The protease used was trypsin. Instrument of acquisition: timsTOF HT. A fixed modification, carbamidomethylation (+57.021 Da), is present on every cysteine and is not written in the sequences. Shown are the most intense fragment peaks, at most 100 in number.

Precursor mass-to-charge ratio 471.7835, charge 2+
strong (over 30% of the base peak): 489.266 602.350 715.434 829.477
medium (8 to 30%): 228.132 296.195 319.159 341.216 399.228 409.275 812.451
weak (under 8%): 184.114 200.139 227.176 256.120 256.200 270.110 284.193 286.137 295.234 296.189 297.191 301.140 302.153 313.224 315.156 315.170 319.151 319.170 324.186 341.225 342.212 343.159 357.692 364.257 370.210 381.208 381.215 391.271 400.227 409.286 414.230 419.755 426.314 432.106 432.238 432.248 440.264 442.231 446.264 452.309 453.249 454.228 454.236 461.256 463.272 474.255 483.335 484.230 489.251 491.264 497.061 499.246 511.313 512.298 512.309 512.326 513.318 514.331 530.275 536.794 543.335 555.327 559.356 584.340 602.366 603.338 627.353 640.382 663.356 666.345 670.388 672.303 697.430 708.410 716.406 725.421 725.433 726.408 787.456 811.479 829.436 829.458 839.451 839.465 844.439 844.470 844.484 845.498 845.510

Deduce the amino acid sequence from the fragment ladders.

The precursor at m/z 471.7835, charge 2+, has a neutral mass of 941.552 Da.

y ladder, read from the C-terminal end, beginning with water plus a proton (19.018):
y(n) 319.159: +300.141 = tentatively H + Y, or N + W, order unknown
y(n) 432.248: +113.089 = L/I
y(n) 489.266: +57.018 = G
y(n) 602.350: +113.084 = L/I
y(n) 715.434: +113.084 = L/I
y(n) 829.477: +114.043 = N
Last y -> MH+ (whole peptide): 113.08 = L/I

Take a proton (1.007) as the start and read the b series from the N-terminus:
b2 228.132: +227.125 = tentatively A + R, or L/I + N, or Q + V, order unknown
b3 341.216: +113.084 = L/I

The steps fix LNLLGL[300.141], where a mass stands for residues that they leave open. Each L may be isoleucine.

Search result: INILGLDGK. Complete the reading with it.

DGK weighs 300.143, for the gap of 300.141.
Whole peptide: calculated 941.555 Da, measured 941.552.

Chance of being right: 0.99
Labelled peaks: a2 = 200.14, internal-IL = 227.18, b2 = 228.13, internal-GLD = 286.14, a3 = 313.22, y3 = 319.16, b3-NH3 = 324.19, b3 = 341.22, internal-GLDG = 343.16, y4-H2O = 414.23, y4 = 432.25, precursor-NH3^2 = 463.27, y5 = 489.27, y6-H2O = 584.34, y6 = 602.35, y7-H2O = 697.43, y7 = 715.43, y8-H2O = 811.48, y8-NH3 = 812.45, y8 = 829.48